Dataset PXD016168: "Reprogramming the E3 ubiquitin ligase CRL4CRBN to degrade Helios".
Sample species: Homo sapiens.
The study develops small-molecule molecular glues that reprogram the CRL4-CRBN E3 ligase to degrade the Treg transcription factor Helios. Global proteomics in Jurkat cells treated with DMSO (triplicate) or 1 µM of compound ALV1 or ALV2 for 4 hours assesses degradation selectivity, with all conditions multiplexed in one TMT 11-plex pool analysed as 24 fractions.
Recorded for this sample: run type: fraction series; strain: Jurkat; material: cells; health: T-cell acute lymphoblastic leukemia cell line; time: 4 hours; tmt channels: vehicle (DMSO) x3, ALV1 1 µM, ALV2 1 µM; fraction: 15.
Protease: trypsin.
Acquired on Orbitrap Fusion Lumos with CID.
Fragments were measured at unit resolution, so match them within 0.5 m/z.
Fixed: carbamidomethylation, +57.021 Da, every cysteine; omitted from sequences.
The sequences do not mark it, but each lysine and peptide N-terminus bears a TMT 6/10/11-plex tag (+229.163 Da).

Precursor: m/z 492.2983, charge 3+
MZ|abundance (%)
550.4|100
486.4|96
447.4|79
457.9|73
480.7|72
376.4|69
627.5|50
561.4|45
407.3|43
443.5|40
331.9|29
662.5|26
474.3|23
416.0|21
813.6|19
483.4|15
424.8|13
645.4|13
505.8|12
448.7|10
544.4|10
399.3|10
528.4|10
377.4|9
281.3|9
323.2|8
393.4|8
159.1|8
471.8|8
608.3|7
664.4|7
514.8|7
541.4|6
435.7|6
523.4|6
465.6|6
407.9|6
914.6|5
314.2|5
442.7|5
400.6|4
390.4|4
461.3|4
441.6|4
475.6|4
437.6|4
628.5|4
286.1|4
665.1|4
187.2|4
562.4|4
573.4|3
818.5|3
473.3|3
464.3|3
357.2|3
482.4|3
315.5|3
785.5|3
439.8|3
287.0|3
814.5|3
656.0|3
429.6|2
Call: GIQVWTNAK (0.99)
Mods: only the fixed ones | Molecular formula: C62[13C]8H113N15[15N]2O17 | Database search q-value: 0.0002 | Protein: Sorting nexin-4 (SNX4, O95219) | Position in protein: 436-444
Marked peaks: 376.4 = y1; 447.4 = y2; 561.4 = y3; 281.3 = y3 2+; 662.5 = y4; 331.9 = y4 2+; 424.8 = y5 2+; 474.3 = y6 2+; 528.4 = b3; 627.5 = b4; 314.2 = b4 2+; 813.6 = b5; 407.3 = b5 2+; 914.6 = b6; 457.9 = b6 2+; 514.8 = b7 2+; 550.4 = b8 2+; 544.4 = y3-NH3; 645.4 = y4-NH3; 416.0 = y5-H2O 2+; 505.8 = b7-H2O 2+; 486.4 = p-H2O 3+; 159.1 = imm(W); 377.4 = y1 M+1; 562.4 = y3 M+1; 628.5 = b4 M+1; 814.5 = b5 M+1